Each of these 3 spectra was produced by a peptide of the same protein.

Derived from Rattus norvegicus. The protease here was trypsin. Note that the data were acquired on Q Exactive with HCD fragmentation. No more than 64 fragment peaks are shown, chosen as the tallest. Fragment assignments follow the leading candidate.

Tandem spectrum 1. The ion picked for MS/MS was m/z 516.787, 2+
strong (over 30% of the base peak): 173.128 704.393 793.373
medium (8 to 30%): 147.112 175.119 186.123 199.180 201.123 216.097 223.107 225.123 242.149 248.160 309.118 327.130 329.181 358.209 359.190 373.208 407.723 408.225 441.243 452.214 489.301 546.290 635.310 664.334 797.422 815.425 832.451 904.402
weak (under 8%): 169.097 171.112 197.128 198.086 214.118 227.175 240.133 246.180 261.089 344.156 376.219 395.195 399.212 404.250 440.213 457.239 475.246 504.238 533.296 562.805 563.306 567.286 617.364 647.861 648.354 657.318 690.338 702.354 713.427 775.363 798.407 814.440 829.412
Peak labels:
mz,ion
147.112,y1+ +K
248.160,y2+ +T
376.219,y3+ +Q
489.301,y4+ +L
617.364,y5+ +Q
704.393,y6+ +S
832.451,y7+ +Q
201.123,b2+ +SL
329.181,b3+ +Q
358.209,y3-H2O+
359.190,y3-NH3+
814.440,y7-H2O+
815.425,y7-NH3+
407.723,y7-H2O++
173.128,a2+
198.086,internal QS-H2O
216.097,internal QS
344.156,internal QSQ
457.239,internal LQSQ
Proposed sequence: SLQSQLQTK (confident, 99%)
Likely co-fragmented peptide: LQEMESAVK [z=2] - b2+ 242.149, y2+ 246.180, y4+ 404.250, y5+ 533.296, y6+ 664.334, y7+ 793.373

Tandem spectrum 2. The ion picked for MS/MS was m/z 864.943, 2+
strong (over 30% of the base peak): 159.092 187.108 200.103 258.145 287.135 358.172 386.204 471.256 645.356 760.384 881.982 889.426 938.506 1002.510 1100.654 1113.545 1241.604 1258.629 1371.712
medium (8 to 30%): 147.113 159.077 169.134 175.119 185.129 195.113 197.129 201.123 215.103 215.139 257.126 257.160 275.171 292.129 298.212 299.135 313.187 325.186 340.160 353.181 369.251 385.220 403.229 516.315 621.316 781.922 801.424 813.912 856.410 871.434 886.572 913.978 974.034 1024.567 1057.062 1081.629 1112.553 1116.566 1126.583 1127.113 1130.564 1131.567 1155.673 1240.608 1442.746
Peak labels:
mz,ion
147.113,y1+ +K
275.171,y2+ +Q
403.229,y3+ +Q
516.315,y4+ +L
645.356,y5+ +E
760.384,y6+ +D
889.426,y7+ +E
1002.510,y8+ +L
1130.564,y9+ +Q
1258.629,y10+ +Q
1371.712,y11+ +L
1442.746,y12+ +A
159.077,b2+ +SA
287.135,b3+ +Q
358.172,b4+ +A
471.256,b5+ +L
257.160,y2-H2O+
258.145,y2-NH3+
385.220,y3-H2O+
386.204,y3-NH3+
1112.553,y9-H2O+
1113.545,y9-NH3+
1240.608,y10-H2O+
1241.604,y10-NH3+
340.160,b4-H2O+
185.129,internal AL
200.103,internal AQ
257.126,internal QQ
313.187,internal QAL
1131.567,y9+ isotope
Proposed sequence: SAQALQQLEDELQQK (confident, 99%)

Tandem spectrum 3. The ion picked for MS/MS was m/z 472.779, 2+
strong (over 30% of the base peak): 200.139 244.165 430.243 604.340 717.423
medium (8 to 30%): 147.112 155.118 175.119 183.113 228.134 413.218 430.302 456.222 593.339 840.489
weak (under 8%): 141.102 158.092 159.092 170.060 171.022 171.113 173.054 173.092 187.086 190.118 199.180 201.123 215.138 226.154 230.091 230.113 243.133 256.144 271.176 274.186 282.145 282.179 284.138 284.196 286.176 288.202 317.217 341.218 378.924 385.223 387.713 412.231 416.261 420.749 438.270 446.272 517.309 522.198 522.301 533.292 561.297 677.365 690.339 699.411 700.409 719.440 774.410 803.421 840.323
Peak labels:
mz,ion
175.119,y1+ +R
288.202,y2+ +L
416.261,y3+ +Q
517.309,y4+ +T
604.340,y5+ +S
717.423,y6+ +L
228.134,b2+ +NI
341.218,b3+ +L
158.092,y1-NH3+
271.176,y2-NH3+
699.411,y6-H2O+
200.139,a2+
183.113,internal LS-H2O
201.123,internal LS
230.113,internal TQ
Proposed sequence: NILSTQLR (confident, 99%)
Likely co-fragmented peptide: AALEDLTGR [z=2] - y4+ 446.272, y5+ 561.297, y6+ 690.339, y7+ 803.421

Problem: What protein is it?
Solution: Golgin B1 (Golgb1, G3V6A8).